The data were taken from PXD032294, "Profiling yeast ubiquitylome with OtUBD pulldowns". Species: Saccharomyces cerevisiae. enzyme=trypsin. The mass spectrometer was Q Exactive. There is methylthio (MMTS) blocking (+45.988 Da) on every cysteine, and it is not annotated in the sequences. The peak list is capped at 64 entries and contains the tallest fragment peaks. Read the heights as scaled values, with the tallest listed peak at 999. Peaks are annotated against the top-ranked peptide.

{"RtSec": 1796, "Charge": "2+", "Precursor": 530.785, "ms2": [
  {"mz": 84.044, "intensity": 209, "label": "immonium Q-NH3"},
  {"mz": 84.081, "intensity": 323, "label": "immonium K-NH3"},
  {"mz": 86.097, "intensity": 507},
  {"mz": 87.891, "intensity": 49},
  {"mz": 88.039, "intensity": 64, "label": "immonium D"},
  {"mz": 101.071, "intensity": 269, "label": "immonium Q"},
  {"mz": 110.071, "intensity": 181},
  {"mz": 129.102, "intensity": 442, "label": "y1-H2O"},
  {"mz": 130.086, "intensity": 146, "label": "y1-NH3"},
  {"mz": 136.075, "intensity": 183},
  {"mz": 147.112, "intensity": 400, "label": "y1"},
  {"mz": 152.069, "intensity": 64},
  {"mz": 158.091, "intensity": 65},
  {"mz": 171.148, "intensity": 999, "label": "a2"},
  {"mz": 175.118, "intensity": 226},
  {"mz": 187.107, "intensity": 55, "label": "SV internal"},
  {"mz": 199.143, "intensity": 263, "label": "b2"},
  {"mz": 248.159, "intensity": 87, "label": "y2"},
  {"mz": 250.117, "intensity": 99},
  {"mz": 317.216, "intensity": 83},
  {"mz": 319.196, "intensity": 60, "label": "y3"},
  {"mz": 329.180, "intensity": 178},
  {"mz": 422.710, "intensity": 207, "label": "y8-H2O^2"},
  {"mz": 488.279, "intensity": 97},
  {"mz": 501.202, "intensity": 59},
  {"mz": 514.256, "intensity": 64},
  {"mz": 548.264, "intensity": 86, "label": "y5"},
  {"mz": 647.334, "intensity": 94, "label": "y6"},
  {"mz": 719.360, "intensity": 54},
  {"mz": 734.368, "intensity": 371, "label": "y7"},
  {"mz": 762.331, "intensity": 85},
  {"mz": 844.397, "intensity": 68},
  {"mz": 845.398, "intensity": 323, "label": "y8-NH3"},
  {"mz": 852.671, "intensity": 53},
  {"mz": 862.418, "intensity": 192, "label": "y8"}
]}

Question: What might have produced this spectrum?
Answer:
- VVQSVNDATK: high, 99%

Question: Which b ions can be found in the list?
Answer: b2.

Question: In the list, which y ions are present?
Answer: y1, y2, y3, y5, y6, y7 and y8.

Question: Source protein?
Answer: Probable serine/threonine-protein kinase HSL1 (HSL1, P34244), residues 45 to 54.

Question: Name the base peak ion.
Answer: You are looking at a2 at m/z 171.148, which corresponds to the first 2 residues (VV), charge 1+, minus CO.